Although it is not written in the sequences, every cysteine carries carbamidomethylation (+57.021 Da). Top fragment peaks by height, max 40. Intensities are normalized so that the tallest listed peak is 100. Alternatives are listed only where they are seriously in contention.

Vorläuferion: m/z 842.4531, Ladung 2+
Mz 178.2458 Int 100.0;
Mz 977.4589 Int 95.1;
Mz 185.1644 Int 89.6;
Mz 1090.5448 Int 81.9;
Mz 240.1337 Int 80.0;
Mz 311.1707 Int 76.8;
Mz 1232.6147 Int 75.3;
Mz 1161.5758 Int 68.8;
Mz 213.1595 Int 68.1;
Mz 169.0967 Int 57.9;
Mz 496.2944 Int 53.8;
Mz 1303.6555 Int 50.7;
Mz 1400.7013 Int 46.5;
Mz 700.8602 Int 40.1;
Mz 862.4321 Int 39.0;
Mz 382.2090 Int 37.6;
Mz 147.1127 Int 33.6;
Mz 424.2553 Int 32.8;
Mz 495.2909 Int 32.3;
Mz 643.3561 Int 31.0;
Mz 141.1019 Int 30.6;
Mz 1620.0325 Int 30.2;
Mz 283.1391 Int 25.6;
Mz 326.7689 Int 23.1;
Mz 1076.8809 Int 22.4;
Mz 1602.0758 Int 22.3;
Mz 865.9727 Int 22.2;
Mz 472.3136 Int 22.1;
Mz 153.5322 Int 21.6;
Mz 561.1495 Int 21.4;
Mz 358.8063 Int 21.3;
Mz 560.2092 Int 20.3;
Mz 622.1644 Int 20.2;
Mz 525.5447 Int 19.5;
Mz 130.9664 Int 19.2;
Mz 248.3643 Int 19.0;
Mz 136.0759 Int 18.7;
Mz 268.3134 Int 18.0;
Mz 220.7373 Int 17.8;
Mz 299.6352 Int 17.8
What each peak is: 147.1127 y1 +K, 862.4321 y7, 977.4589 y8 +D, 1090.5448 y9 +I, 1161.5758 y10 +A, 1232.6147 y11 +A, 1303.6555 y12 +A, 1400.7013 y13 +P, 700.8602 y13^2+, 213.1595 b2 +VI, 185.1644 a2, 141.1019 internal AP-CO, 169.0967 internal AP, 240.1337 internal APA, 311.1707 internal APAA, 424.2553 internal PAAAI
Possible identities: {"VIAPAAAIDN[+0.9840]LCDLVK": "90%"}
Modified residues: deamidation on N10 | Explained intensity: 60% | Bond coverage: 9 of 15

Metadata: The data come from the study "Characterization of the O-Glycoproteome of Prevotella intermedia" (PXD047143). In terms of species, the sample is from Prevotella intermedia ATCC 25611 = DSM 20706. Sample details: strain: ATCC 25611. Protein digestion was performed with trypsin. The mass spectrometer was Orbitrap Fusion Lumos.